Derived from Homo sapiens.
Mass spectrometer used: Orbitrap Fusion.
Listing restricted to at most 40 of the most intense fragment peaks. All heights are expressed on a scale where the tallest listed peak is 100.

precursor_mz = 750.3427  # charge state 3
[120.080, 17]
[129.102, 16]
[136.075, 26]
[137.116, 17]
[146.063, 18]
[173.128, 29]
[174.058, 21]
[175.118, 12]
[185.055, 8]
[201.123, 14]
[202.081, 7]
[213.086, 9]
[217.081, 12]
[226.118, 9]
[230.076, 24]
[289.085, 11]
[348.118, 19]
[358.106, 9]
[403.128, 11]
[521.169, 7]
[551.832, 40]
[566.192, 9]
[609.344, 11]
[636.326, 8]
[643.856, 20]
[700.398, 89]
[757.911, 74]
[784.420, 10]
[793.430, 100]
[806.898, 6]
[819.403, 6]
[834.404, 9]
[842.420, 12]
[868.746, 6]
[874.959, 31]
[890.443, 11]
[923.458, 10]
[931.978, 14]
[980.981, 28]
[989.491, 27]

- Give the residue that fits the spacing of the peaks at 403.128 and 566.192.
  The two peaks differ by 163.064; this matches tyrosine (Y), residue mass 163.063.

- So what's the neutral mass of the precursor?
  Neutral mass: 2248.006 Da; formula: (m/z − 1.00728) × 3.

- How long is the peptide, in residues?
  Number of residues: 18.

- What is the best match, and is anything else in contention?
  * [+42.0106]-MDNYADLS[+79.9663]DTELTTLLRR, probability 0.98

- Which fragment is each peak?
  175.118 y1 +R; 551.832 y9^2+; 609.344 y10^2+ +D; 806.898 y13^2+ +DLS[+79.9663]; 842.420 y14^2+ +A; 980.981 y16^2+ +NY; 174.058 b1 +[+42.0106]-M; 289.085 b2 +D; 403.128 b3 +N; 566.192 b4 +Y; 643.856 y11-H3PO4^2+; 700.398 y12-H3PO4^2+; 757.911 y13-H3PO4^2+; 793.430 y14-H3PO4^2+; 874.959 y15-H3PO4^2+; 931.978 y16-H3PO4^2+; 989.491 y17-H3PO4^2+; 146.063 a1; 202.081 internal DN-CO; 217.081 internal DT; 230.076 internal DN; 136.075 imm. Y

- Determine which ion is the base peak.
  The peak at m/z 793.430 is y14-H3PO4^2+: the last 14 residues (ADLSDTELTTLLRR), charge 2+ after loss of phosphoric acid.